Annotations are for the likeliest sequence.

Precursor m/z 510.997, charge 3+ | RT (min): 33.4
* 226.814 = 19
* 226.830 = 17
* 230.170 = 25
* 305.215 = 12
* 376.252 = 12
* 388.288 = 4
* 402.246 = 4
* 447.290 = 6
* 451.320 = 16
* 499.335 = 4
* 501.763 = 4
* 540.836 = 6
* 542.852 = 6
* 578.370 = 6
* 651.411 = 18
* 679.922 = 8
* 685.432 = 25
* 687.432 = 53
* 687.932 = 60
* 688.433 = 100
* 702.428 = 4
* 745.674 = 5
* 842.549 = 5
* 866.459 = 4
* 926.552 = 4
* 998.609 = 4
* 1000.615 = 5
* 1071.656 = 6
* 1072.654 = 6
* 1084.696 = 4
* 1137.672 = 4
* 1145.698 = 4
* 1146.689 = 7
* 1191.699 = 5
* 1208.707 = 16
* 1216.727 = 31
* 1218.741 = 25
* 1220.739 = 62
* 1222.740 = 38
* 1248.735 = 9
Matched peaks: [(451.320, "y1"), (499.335, "y4++"), (1084.696, "y5"), (542.852, "y5++"), (578.370, "y6++"), (376.252, "b1"), (447.290, "b2"), (540.836, "b6++"), (305.215, "whole tag")]
Proposed peptide: (tmtpro)-AASGGK(tmtpro)K(tmtpro)
Chance of being right: 90%
PTMs: a TMTpro tag on the N-terminus, a TMTpro tag on K6 and a TMTpro tag on K7
Calculated monoisotopic mass: 1529.9711 Da
Matched intensity: 11%
Bond coverage: 4 of 6
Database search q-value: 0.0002
Order not shown by the fragments: G4-K6

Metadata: The digesting enzyme was trypsin. The instrument used was Orbitrap Fusion Lumos.